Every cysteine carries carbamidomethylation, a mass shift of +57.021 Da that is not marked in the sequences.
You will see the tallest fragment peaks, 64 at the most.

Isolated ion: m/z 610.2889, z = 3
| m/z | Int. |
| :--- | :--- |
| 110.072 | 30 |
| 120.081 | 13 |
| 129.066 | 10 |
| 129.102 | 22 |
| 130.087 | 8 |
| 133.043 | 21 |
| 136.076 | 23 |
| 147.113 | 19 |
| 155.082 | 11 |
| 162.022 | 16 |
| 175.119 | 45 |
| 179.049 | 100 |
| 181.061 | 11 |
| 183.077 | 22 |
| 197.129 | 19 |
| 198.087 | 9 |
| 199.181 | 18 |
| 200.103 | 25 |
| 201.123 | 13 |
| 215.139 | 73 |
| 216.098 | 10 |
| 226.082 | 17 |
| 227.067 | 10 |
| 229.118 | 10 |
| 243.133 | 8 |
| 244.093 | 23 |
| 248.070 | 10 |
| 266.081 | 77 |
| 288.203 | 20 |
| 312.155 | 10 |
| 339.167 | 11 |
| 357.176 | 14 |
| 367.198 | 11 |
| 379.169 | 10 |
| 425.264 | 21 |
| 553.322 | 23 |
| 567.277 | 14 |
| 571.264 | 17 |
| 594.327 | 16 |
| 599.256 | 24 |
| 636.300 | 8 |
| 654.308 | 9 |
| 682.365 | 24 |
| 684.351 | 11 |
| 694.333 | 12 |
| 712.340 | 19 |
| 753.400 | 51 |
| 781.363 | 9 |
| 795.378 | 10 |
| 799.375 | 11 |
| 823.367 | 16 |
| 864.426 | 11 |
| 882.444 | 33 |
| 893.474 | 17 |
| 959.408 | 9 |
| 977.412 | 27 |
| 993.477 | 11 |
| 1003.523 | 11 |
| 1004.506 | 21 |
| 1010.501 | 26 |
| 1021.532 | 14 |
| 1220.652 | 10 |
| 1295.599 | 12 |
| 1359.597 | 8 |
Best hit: QDIIDSM[Oxidation]QEAEQHIR 0.99
Mods: oxidation on M7
Elemental formula: C74H121N23O29S
Matched intensity: 34%
Cleavages seen: 11 of 14
Precursor neutral mass: 1827.845 Da
Ion assignments:
| m/z | ion |
|---|---|
| 110.07 | immonium H |
| 175.12 | y1 |
| 216.10 | a2 |
| 226.08 | b2-H2O |
| 227.07 | b2-NH3 |
| 244.09 | b2 |
| 288.20 | y2 |
| 339.17 | b3-H2O |
| 357.18 | b3 |
| 425.26 | y3 |
| 553.32 | y4 |
| 567.28 | b5-H2O |
| 654.31 | b6-H2O |
| 682.37 | y5 |
| 753.40 | y6 |
| 864.43 | y7-H2O |
| 882.44 | y7 |
| 993.48 | y8-NH3 |
| 1010.50 | y8 |
| 1295.60 | y11-CH4SO |
| 1359.60 | y11 |

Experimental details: Species listed for the study: Spodoptera frugiperda and Trichoplusia ni. Recorded for this sample: strain: Sf21; material: cells; extract: tryptic peptides, high pH reversed-phase prefractionated; method: MaxQuant Andromeda peak list, HCD FTMS. The proteins had been digested by trypsin. Peaks come from MaxQuant's processed lists, in which most multiply charged fragments are given as 1+.